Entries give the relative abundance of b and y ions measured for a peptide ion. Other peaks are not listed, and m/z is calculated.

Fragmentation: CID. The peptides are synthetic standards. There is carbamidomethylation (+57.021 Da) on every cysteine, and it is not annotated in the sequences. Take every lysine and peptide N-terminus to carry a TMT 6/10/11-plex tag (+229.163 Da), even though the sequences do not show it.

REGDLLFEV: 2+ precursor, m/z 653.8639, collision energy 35
595.3243 = 999 b8(2+)
530.8030 = 480 b7(2+)
344.1848 = 280 b4(2+)
687.3623 = 240 b4
457.2689 = 210 b6(2+)
913.5305 = 170 b6
1060.5989 = 100 b7
400.7268 = 60 b5(2+)
800.4464 = 50 b5
620.3654 = 40 y5
394.1973 = 30 y3
386.2713 = 20 b1
515.3139 = 20 b2
572.3354 = 20 b3
1189.6415 = 20 b8

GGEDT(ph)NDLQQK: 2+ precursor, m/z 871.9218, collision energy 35
745.4769 = 999 y4
588.2827 = 669 b4
974.5468 = 629 y6
998.3666 = 529 b7
473.2557 = 270 b3
376.2757 = 210 y1
1155.5608 = 210 y7
632.3929 = 170 y3
504.3343 = 140 y2
860.5039 = 120 y5
1270.5878 = 120 y8
1111.4506 = 110 b8
1367.5677 = 110 b10
1239.5092 = 80 b9
700.3188 = 70 y9(2+)
487.7770 = 50 y6(2+)
728.8295 = 50 y10(2+)
769.2967 = 50 b5
287.1917 = 30 b1
344.2131 = 30 b2
883.3396 = 30 b6
635.7975 = 20 y8(2+)
1456.6519 = 20 y10
578.2841 = 10 y7(2+)
1399.6304 = 10 y9

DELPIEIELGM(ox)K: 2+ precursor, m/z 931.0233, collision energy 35
587.3238 = 999 b3
1274.7228 = 879 y9
474.2397 = 769 b2
1168.6299 = 350 b8
345.1971 = 260 b1
1039.5873 = 210 b7
797.4606 = 200 b5
693.4167 = 190 y4
822.4592 = 190 y5
1281.7140 = 180 b9
1387.8068 = 160 y10
758.9283 = 150 y11(2+)
376.2757 = 130 y1
580.3326 = 120 y3
1064.5859 = 110 y7
1338.7355 = 100 b10
684.3766 = 90 b4
1516.8494 = 50 y11
1177.6699 = 40 y8
1485.7709 = 40 b11
694.4070 = 30 y10(2+)
523.3112 = 20 y2
935.5433 = 20 y6

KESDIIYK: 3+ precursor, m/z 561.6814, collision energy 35
459.7685 = 999 b4(2+)
765.5072 = 579 y4
539.3391 = 460 y2
516.3105 = 290 b5(2+)
572.8525 = 140 b6(2+)
652.4232 = 110 y3
358.7390 = 80 b2(2+)
376.2757 = 80 y1
484.2867 = 60 y6(2+)
654.3842 = 50 b7(2+)
967.5662 = 50 y6
402.2550 = 40 b3(2+)
548.8080 = 30 y7(2+)
440.7707 = 20 y5(2+)
918.5297 = 20 b4
1031.6138 = 20 b5
294.2177 = 10 b1(2+)
880.5341 = 10 y5
1144.6978 = 10 b6